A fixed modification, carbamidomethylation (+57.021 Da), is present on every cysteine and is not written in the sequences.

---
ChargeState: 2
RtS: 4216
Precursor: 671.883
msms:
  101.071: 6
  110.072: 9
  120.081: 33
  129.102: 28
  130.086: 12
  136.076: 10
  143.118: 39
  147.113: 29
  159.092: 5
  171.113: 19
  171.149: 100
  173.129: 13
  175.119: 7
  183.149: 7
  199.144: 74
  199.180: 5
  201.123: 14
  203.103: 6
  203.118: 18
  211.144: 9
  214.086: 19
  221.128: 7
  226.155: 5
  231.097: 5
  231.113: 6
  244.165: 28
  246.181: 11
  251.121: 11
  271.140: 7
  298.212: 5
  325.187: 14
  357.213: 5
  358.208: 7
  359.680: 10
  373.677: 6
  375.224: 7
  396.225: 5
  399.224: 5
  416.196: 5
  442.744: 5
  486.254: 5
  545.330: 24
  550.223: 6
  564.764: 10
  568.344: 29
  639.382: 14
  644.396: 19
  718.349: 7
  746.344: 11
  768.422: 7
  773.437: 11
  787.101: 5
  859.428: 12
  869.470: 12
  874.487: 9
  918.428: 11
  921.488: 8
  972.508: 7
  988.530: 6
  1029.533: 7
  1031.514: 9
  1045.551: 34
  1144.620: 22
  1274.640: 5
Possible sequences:
#1 VVVGNTEVGIEVK (high)
Elemental formula: C59H103N15O20; Matched intensity: 53%; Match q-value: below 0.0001; Precursor neutral mass: 1341.751 Da
Annotated peaks: 147.113: y1, 246.181: y2, 375.224: y3, 545.330: y5, 644.396: y6, 773.437: y7, 874.487: y8, 988.530: y9, 1045.551: y10, 1144.620: y11, 199.144: b2, 298.212: b3, 129.102: y1-H2O, 130.086: y1-NH3, 357.213: y3-H2O, 486.254: y9-NH3++, 171.149: a2, 143.118: int GI-CO, 171.113: int GI, 203.103: int TE-CO, 231.097: int TE, 271.140: int VGN, 399.224: int EVGI

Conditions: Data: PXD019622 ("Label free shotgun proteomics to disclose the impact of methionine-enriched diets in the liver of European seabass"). The sample material stems from Dicentrarchus labrax. Experimental condition: material: liver; time: 85 days of feeding. The sample was digested using trypsin. Note that the instrument was Q Exactive.